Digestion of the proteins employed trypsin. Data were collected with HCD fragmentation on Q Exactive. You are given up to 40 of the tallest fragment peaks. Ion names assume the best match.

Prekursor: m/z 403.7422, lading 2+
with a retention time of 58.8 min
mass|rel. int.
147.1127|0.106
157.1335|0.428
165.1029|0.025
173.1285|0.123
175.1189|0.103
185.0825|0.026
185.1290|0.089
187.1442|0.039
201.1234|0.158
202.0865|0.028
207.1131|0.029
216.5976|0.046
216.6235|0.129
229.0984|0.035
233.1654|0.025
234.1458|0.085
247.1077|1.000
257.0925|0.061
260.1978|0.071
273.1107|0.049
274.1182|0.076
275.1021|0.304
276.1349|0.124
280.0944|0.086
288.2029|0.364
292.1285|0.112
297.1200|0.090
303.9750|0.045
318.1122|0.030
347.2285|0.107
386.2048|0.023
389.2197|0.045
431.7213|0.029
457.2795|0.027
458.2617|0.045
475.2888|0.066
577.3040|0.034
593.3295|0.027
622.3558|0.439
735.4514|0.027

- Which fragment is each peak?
  y1 +K 147.1127
y2 +S 234.1458
y3 +L 347.2285
y4 +Q 475.2888
y5 +F 622.3558
y6 +L 735.4514
b2 +AL 185.1290
y4-18 457.2795
y4-17 458.2617
a2 157.1335
int. LFQ 389.2197

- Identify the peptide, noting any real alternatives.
  ALFQLSK
Match confidence: firm
Also possible: none